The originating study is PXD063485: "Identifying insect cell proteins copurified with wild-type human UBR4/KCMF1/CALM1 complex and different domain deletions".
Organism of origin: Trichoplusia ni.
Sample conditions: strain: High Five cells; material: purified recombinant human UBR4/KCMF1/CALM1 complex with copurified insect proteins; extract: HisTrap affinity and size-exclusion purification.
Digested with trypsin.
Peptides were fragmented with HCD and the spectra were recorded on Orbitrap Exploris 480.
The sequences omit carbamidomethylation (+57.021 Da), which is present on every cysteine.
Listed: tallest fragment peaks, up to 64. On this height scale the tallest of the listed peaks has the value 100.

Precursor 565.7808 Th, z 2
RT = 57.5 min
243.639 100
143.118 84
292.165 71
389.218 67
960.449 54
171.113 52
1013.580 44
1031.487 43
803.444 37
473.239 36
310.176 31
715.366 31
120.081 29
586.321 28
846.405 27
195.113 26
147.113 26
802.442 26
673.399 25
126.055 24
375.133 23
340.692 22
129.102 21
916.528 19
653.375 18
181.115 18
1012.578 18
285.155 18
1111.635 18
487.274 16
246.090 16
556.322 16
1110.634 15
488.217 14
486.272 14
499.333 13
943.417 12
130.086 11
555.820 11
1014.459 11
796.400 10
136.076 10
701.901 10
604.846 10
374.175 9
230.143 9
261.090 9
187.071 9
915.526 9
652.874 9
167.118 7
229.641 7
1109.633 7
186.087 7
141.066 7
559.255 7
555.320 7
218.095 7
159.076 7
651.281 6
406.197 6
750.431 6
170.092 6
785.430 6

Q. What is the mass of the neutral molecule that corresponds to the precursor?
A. It is 1129.547 Da, since (m/z − 1.00728) × 2 gives that value.

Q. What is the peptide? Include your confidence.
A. VANMELYYK
Confidence in the match: very high

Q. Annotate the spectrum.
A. 147.113 is y1 +K | 310.176 is y2 +Y | 473.239 is y3 +Y | 586.321 is y4 +L | 715.366 is y5 +E | 846.405 is y6 +M | 960.449 is y7 +N | 1031.487 is y8 +A | 171.113 is b2 +VA | 285.155 is b3 +N | 129.102 is y1-H2O | 130.086 is y1-NH3 | 292.165 is y2-H2O | 943.417 is y7-NH3 | 1014.459 is y8-NH3 | 143.118 is a2 | 374.175 is MEL internal | 375.133 is NME internal | 406.197 is ELY internal | 488.217 is NMEL internal | 136.076 is immonium Y

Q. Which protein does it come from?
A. Clathrin heavy chain (LOC113493842, A0A7E5VH70), residues 1405 to 1413.

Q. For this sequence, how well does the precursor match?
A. The computed m/z is 565.7812; the error is therefore -0.6 ppm.

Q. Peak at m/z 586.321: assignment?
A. The peak at m/z 586.321 is y4: the last 4 residues (LYYK), charge 1+.